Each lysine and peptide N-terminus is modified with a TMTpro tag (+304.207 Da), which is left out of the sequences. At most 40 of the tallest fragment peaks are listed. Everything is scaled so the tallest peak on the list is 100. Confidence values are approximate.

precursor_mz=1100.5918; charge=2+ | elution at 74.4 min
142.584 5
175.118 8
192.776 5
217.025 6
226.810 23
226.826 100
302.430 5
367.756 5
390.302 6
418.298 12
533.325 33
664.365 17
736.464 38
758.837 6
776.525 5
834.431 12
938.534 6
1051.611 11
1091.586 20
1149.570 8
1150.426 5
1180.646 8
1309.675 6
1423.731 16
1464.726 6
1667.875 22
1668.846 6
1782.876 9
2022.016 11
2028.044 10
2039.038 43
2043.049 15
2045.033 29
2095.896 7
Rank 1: LDMLNEELSDKER [0.99]
PTMs: only the fixed ones
Monoisotopic mass: 2199.1702 Da
Intensity explained: 44%
Backbone bonds with an ion: 9 of 12
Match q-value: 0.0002
Precursor neutral mass: 2199.169 Da
Fragment annotation: y1 (175.118), a1 (390.302), b1 (418.298), b2 (533.325), b3 (664.365), y3 (736.464), y11^2+ (834.431), y6 (1051.611), precursor-H2O^2+ (1091.586), b7 (1149.570), y7 (1180.646), y8 (1309.675), y9 (1423.731), b10 (1464.726), y11 (1667.875), y12 (1782.876)

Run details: For digestion, trypsin was used. Measured on Orbitrap Fusion Lumos.